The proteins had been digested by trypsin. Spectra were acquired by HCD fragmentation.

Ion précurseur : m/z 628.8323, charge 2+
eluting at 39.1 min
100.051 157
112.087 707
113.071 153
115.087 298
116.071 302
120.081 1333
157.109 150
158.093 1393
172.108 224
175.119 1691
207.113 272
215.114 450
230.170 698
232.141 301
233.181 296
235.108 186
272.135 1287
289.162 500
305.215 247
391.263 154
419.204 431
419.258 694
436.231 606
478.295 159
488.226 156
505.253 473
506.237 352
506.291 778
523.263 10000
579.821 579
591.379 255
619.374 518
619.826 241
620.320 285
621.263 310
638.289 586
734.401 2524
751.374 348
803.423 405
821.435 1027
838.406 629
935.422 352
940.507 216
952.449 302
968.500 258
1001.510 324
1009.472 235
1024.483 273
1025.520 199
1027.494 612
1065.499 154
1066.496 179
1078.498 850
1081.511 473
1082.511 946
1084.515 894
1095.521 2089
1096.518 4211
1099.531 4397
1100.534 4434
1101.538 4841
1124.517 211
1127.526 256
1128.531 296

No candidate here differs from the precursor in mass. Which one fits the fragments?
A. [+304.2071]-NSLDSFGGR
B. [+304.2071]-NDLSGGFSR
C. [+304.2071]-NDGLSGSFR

A

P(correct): 99%
Assignments: 112.09 immonium R-NH3 | 120.08 immonium F | 157.11 y1-H2O | 158.09 y1-NH3 | 175.12 y1 | 207.11 int. SF-CO | 215.11 y2-NH3 | 232.14 y2 | 235.11 int. SF | 272.14 y3-NH3 | 289.16 y3 | 305.22 intact tag | 391.26 a1 | 419.20 y4-NH3 | 419.26 b1 | 436.23 y4 | 478.30 a2 | 505.25 y5-H2O | 506.24 y5-NH3 | 506.29 b2 | 523.26 y5 | 591.38 a3 | 619.37 b3 | 619.83 p-H2O^2 | 620.32 p-NH3^2 | 621.26 y6-NH3 | 638.29 y6 | 734.40 b4 | 751.37 y7 | 803.42 b5-H2O | 821.44 b5 | 838.41 y8 | 940.51 a6 | 968.50 b6 | 1025.52 b7